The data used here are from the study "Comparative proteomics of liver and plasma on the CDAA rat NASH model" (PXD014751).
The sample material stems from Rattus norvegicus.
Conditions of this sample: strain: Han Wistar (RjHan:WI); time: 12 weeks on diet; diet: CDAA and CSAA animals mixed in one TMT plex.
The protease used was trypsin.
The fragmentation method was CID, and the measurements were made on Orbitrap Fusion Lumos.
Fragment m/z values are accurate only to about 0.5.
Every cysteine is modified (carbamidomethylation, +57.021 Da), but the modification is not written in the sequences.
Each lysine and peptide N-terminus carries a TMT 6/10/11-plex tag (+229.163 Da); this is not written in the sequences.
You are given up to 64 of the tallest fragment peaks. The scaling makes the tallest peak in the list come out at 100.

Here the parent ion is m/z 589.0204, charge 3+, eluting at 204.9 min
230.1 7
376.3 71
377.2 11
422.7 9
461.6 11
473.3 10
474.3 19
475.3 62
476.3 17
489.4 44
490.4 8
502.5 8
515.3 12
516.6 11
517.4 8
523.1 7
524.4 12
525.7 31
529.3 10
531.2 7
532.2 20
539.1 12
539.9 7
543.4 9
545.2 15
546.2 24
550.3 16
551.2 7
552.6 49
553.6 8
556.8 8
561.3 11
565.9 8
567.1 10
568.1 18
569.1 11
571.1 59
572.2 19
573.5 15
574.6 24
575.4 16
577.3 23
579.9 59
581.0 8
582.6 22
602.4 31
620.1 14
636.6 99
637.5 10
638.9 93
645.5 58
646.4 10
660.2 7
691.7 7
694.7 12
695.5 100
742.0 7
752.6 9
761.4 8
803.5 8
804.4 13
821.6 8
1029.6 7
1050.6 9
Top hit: EDYALTQIILK - near certain
PTMs: only the fixed ones | Chemical formula: C76[13C]8H139N15[15N]2O23 | Calculated mass: 1764.0439 Da | Mass error: -2.6 ppm | Protein: Kynurenine formamidase (Afmid, M0RC77) | Protein positions: 290-300
Annotation: y1 = 376.3, y1 isotope = 377.2, y5^2 = 422.7, b6^2 = 461.6, b2 = 474.3, y2 = 489.4, y2 isotope = 490.4, b7^2 = 525.7, y7^2 = 529.3, b8^2 = 582.6, y3 = 602.4, b9^2 = 638.9, b10^2 = 695.5, b5-18 = 803.5, b5 = 821.6, b7 = 1050.6